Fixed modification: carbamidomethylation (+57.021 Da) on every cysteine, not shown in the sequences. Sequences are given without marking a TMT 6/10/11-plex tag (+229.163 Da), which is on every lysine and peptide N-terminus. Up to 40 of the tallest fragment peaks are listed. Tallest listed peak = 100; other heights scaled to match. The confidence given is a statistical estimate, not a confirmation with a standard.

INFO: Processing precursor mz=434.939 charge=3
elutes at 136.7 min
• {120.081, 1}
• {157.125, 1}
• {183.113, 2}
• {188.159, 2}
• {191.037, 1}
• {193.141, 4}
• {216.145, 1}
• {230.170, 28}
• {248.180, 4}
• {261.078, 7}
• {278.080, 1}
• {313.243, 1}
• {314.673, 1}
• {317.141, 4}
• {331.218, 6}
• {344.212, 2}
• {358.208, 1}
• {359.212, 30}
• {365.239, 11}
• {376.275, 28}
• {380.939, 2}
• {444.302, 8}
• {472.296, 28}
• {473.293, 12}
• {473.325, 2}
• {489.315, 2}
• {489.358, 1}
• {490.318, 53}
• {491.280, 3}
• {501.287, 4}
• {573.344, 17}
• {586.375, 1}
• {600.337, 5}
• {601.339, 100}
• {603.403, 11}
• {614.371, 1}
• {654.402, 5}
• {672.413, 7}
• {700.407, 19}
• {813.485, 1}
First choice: EIEVLNK
Probability: 0.98
Mods: only the fixed ones; Calculated mass: 1301.7960 Da; Backbone bonds with an ion: 6 of 6; Protein's organism: Homo sapiens; Measured neutral mass: 1301.795 Da; Order not fixed by the main ion series: none
Fragment ions: 230.170 = whole tag; 331.218 = a1; 359.212 = b1; 376.275 = y1; 444.302 = a2; 472.296 = b2; 473.293 = y2-NH3; 490.318 = y2; 573.344 = a3; 586.375 = y3-NH3; 601.339 = b3; 603.403 = y3; 672.413 = a4; 700.407 = b4; 813.485 = b5

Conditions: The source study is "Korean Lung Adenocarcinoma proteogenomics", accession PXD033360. The sample comes from Homo sapiens. The sample: material: lung tissue; clinical group: never-smoker lung adenocarcinoma without EGFR or ALK alteration; extract: tryptic peptides, high-pH reversed-phase fraction, global proteome; fraction: 15. The protease here was trypsin. Spectra were recorded on Q Exactive using HCD fragmentation.